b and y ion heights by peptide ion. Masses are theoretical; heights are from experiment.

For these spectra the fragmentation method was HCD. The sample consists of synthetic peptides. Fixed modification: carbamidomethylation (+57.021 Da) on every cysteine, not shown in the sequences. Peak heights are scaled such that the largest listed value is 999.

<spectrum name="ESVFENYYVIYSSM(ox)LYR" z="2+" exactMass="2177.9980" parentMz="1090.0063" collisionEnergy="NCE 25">
<mz>175.1190 316.1503 451.2664 463.2187 598.3018 685.3338 706.3043 772.3658 869.3676 935.4291 1032.4309 1048.5132 1131.4993 1147.5817 1310.6449 1473.7083 1587.7512 1716.7938</mz>
<i>68 80 45 51 54 155 69 491 82 999 56 925 90 632 738 241 284 85</i>
<ann>"y1" "b3" "y3" "b4" "y4" "y5" "b6" "y6" "b7" "y7" "b8" "y8" "b9" "y9" "y10" "y11" "y12" "y13"</ann>
</spectrum>

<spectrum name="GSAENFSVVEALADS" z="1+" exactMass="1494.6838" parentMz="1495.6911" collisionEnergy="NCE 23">
<mz>605.2777 606.2518 704.3461 792.3522 803.4146 890.4465 891.4207 1020.4633 1091.5004 1204.5845 1275.6216 1390.6486</mz>
<i>34 70 184 286 82 120 483 445 868 999 670 539</i>
<ann>"y6" "b6" "y7" "b8" "y8" "y9" "b9" "b10" "b11" "b12" "b13" "b14"</ann>
</spectrum>

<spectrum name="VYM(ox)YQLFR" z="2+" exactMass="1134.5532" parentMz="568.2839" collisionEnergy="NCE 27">
<mz>175.1190 263.1390 322.1874 410.1744 435.2714 437.2180 518.7497 563.3300 573.2377 701.2963 726.3933 814.3804 873.4287 961.4488 1036.4921</mz>
<i>123 339 199 244 220 210 588 288 20 23 999 17 968 6 186</i>
<ann>"y1" "b2" "y2" "b3" "y3" "y6(2+)" "y7(2+)" "y4" "b4" "b5" "y5" "b6" "y6" "b7" "y7"</ann>
</spectrum>

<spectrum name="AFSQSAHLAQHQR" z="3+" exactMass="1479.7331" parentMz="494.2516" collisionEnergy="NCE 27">
<mz>175.1190 219.1128 220.6219 303.1775 306.1448 320.1697 376.7117 440.2365 445.2412 480.7597 524.2758 568.2950 588.3051 631.8210 639.3322 705.3553 752.4162 889.4751 1047.5443</mz>
<i>10 102 3 11 13 2 7 22 37 29 133 27 80 999 57 96 36 20 12</i>
<ann>"y1" "b2" "y3(2+)" "y2" "b3" "y5(2+)" "y6(2+)" "y3" "y7(2+)" "y8(2+)" "y9(2+)" "y4" "y10(2+)" "y11(2+)" "y5" "y12(2+)" "y6" "y7" "y9"</ann>
</spectrum>

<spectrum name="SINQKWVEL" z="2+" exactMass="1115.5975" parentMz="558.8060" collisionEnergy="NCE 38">
<mz>132.1019 201.1234 261.1445 315.1663 360.2129 379.2032 443.2249 546.2922 571.3198 674.3872 757.3992 802.4457 856.4676 916.4887 985.5101</mz>
<i>999 772 124 244 29 29 396 33 159 227 687 42 201 59 36</i>
<ann>"y1" "b2" "y2" "b3" "y3" "b6(2+)" "b4" "y4" "b5" "y5" "b6" "y6" "b7" "y7" "b8"</ann>
</spectrum>

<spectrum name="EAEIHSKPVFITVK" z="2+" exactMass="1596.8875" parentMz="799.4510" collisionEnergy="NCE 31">
<mz>147.1128 201.0870 246.1812 330.1296 347.2289 443.2137 460.3130 569.7982 578.3478 580.2725 607.3813 626.3402 634.8899 667.3046 676.8641 699.4112 706.4498 726.3983 734.9297 795.3995 803.5026 931.5975 991.5208 1018.6295 1138.5891 1155.6885 1251.6732 1268.7725 1352.7208 1397.8151 1451.7893</mz>
<i>629 308 518 999 756 103 246 76 905 532 238 76 321 326 166 134 24 82 134 309 990 415 229 889 202 722 200 54 98 34 51</i>
<ann>"y1" "b2" "y2" "b3" "y3" "b4" "y4" "b10(2+)" "y10(2+)" "b5" "y5" "b11(2+)" "y11(2+)" "b6" "b12(2+)" "y12(2+)" "y6" "b13(2+)" "y13(2+)" "b7" "y7" "y8" "b9" "y9" "b10" "y10" "b11" "y11" "b12" "y12" "b13"</ann>
</spectrum>

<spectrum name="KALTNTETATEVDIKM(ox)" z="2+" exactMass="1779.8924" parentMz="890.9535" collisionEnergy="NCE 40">
<mz>166.0532 200.1394 294.1482 313.2234 407.2323 414.2711 522.2592 528.3140 621.3276 758.4043 808.4305 859.4520 930.4891 1160.5793</mz>
<i>999 163 959 220 155 132 92 74 67 139 89 112 102 70</i>
<ann>"y1" "b2" "y2" "b3" "y3" "b4" "y4" "b5" "y5" "b7" "b15(2+)" "b8" "b9" "b11"</ann>
</spectrum>

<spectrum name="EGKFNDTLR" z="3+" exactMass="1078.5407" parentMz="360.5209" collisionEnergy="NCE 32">
<mz>144.6051 175.1190 195.1290 288.2030 389.2507 447.2456 462.2347 504.2776 618.3206 765.3890</mz>
<i>10 896 10 999 471 17 12 218 57 93</i>
<ann>"y2(2+)" "y1" "y3(2+)" "y2" "y3" "y7(2+)" "b4" "y4" "y5" "y6"</ann>
</spectrum>

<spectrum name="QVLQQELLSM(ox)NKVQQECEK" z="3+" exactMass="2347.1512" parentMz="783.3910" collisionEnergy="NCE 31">
<mz>147.1128 228.1343 276.1554 341.2183 436.1860 469.2769 565.2286 581.7797 655.2974 693.2872 698.8134 755.3554 811.8975 876.4188 920.4142 940.4481 1004.4774 1048.5092 1061.0194 1162.5521 1396.6195</mz>
<i>263 999 188 630 540 128 321 92 209 375 710 719 549 408 693 383 373 226 662 114 243</i>
<ann>"y1" "b2" "y2" "b3" "y3" "b4" "y4" "y9(2+)" "y10(2+)" "y5" "y11(2+)" "y12(2+)" "y13(2+)" "y14(2+)" "y7" "y15(2+)" "y16(2+)" "y8" "y17(2+)" "y9" "y11"</ann>
</spectrum>

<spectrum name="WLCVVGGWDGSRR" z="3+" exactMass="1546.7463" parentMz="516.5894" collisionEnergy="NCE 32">
<mz>175.1190 238.1404 300.1707 445.7150 475.2736 495.2492 544.7834 590.3005 624.7988 681.3408 989.4911</mz>
<i>257 55 71 94 101 228 241 181 999 536 25</i>
<ann>"y1" "y4(2+)" "b2" "y8(2+)" "y4" "y9(2+)" "y10(2+)" "y5" "y11(2+)" "y12(2+)" "y9"</ann>
</spectrum>